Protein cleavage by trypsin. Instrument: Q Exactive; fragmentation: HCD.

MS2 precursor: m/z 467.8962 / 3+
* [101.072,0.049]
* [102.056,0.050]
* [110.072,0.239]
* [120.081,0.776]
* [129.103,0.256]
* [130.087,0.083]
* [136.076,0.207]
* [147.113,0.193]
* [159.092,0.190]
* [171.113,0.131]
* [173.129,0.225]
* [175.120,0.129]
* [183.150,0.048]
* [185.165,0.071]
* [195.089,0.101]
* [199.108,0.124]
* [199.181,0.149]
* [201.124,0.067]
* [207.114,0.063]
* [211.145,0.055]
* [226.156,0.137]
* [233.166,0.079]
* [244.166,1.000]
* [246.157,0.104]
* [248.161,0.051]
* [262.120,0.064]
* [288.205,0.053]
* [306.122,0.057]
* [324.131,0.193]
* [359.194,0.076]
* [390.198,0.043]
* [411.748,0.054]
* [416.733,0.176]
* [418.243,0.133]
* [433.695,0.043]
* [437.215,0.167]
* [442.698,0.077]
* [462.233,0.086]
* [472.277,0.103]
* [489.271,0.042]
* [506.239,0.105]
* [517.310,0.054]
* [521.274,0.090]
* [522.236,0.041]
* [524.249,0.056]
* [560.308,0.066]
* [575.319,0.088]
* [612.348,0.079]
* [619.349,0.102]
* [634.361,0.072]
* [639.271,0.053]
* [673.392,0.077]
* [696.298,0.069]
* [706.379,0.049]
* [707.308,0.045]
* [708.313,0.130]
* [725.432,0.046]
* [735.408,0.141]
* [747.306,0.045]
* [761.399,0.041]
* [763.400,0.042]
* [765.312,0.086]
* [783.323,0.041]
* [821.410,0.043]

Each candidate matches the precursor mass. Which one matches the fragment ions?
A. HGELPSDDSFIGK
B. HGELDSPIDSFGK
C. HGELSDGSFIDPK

HGELSDGSFIDPK, option C.

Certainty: high
Labelled peaks: 102.056 immonium E; 110.072 immonium H; 120.081 immonium F; 129.103 y(1)-H2O; 130.087 y(1)-NH3; 147.113 y(1); 173.129 internal LS-CO; 195.089 b(2); 201.124 internal LS; 226.156 y(2)-H2O; 244.166 y(2); 306.122 b(3)-H2O; 324.131 b(3); 359.194 y(3); 437.215 b(4); 472.277 y(4); 506.239 b(5)-H2O; 524.249 b(5); 619.349 y(5); 639.271 b(6); 696.298 b(7); 706.379 y(6); 763.400 y(7); 765.312 b(8)-H2O; 783.323 b(8)